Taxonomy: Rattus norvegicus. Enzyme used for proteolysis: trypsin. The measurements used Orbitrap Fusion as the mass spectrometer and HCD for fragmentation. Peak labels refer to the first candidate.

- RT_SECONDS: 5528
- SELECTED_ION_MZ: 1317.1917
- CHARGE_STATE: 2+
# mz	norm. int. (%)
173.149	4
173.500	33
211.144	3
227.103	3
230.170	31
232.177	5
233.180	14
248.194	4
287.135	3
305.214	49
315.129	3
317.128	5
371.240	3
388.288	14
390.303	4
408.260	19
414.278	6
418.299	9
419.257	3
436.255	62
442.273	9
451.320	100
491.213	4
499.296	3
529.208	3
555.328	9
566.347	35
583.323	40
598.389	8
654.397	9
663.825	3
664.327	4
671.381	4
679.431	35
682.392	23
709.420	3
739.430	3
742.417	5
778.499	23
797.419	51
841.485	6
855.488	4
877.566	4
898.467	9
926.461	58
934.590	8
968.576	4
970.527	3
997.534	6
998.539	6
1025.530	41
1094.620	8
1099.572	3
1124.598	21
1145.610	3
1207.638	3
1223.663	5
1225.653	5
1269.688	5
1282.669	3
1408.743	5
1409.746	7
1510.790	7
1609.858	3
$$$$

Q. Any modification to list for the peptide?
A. Yes. Modification entry: a TMTpro tag on the N-terminus, carbamidomethylation on C12 and a TMTpro tag on K18.

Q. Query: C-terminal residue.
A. Lysine (K).

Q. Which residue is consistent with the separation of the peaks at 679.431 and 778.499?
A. For a gap of 99.068, the match is valine (V), with residue mass 99.068.

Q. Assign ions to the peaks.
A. 287.135 internal TGQ, 305.214 whole tag, 315.129 internal GQE, 317.128 internal C(cam)GV, 408.260 a1, 436.255 b1, 451.320 y1, 491.213 internal FVDE, 555.328 a2, 566.347 y2, 583.323 b2, 654.397 a3, 679.431 y3, 682.392 b3, 778.499 y4, 797.419 b4, 877.566 y5, 898.467 a5, 926.461 b5, 934.590 y6, 997.534 a6, 998.539 a6 13C, 1025.530 b6, 1094.620 y7, 1099.572 y17^2, 1124.598 b7, 1207.638 b8-18, 1223.663 y8, 1225.653 b8, 1282.669 b9, 1408.743 y10, 1409.746 y10 13C

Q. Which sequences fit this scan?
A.
* (tmtpro)-MFVDEVVTGQEC(cam)GVVLDK(tmtpro) 0.99

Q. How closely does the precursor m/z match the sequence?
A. The calculated value is m/z 1317.1942, and the resulting error is -1.9 ppm.